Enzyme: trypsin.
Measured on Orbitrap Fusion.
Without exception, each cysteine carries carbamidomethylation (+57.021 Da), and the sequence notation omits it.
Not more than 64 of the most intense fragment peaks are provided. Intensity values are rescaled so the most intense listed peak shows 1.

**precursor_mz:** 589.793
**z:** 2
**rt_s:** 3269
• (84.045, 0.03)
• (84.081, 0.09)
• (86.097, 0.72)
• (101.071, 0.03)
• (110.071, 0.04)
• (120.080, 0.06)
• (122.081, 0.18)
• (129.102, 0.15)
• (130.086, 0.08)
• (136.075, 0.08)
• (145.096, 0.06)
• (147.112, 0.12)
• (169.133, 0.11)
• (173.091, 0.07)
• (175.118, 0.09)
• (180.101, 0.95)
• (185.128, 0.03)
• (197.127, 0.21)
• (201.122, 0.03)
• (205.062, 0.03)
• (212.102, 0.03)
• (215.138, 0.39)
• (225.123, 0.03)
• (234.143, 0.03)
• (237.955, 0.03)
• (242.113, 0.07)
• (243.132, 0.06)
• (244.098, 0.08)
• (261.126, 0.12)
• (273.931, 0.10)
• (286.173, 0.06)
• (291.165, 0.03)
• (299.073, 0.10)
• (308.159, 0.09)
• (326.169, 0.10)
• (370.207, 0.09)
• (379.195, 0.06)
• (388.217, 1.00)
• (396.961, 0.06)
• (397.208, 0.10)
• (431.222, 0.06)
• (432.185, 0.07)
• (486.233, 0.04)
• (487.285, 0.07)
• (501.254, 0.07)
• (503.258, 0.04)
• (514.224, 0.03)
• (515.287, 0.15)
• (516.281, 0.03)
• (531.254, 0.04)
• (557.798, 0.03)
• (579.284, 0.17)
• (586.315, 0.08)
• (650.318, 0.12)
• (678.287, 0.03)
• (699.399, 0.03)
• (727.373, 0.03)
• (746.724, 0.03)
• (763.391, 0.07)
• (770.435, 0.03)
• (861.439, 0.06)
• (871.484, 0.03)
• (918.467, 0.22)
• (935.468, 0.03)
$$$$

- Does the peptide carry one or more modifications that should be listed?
  Yes, the peptide carries oxidation on M2.

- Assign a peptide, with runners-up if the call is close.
  IM(ox)GPNYVPGSK
Chance of being right: 99%

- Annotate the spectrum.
  immonium K-NH3 (84.081); immonium L/I (86.097); y1-H2O (129.102); y1-NH3 (130.086); immonium Y (136.075); y1 (147.112); b2-CH4SO (197.127); y2 (234.143); int. PGS (242.113); b2 (261.126); y3 (291.165); y4-H2O (370.207); y4 (388.217); y8++ (431.222); int. GPNY (432.185); y5 (487.285); precursor-CH4SO++ (557.798); b7-CH4SO (727.373); y8 (861.439); y9 (918.467)

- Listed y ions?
  y1, y2, y3, y4, y5, y8 and y9.